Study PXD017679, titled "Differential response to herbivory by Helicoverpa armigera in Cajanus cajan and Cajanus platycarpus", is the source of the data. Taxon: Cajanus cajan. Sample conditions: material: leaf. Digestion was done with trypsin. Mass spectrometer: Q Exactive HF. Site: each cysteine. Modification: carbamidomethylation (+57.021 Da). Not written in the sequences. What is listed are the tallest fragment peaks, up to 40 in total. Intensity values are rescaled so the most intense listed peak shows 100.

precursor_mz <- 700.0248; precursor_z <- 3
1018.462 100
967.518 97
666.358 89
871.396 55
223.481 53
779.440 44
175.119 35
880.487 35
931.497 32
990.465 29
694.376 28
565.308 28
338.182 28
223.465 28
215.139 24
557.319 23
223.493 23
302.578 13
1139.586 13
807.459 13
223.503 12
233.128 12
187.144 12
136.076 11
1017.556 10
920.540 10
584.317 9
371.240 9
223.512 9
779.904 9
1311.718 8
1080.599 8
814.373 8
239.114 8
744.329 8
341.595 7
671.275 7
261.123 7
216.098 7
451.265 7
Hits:
- FVTHVDDGFISTLTNLYR	99%
Mods: none
Protein: Methyltransferase type 11 domain-containing protein (KK1_017880, A0A151T8H1)
Precursor neutral mass: 2097.053 Da
Stretches of unproven order: F1-V5
Explained peaks:
mz,ion
136.076,Imm-Y
175.119,y1
187.144,internal TL-CO
215.139,internal TL
216.098,internal TN
239.114,internal TH
338.182,y2
451.265,y3
565.308,y4
584.317,b5
666.358,y5
779.440,y6
814.373,b7
871.396,b8
880.487,y7
967.518,y8
990.465,a9
1018.462,b9
1080.599,y9
Apparently also in the isolation window: KLGVEYVDLYLIHWPVR, 3+, precursor 700.73. Ions: y3 371.240, y4 557.319, y5 694.376, y6 807.459, y7 920.540, b9 1017.556, y10 1311.718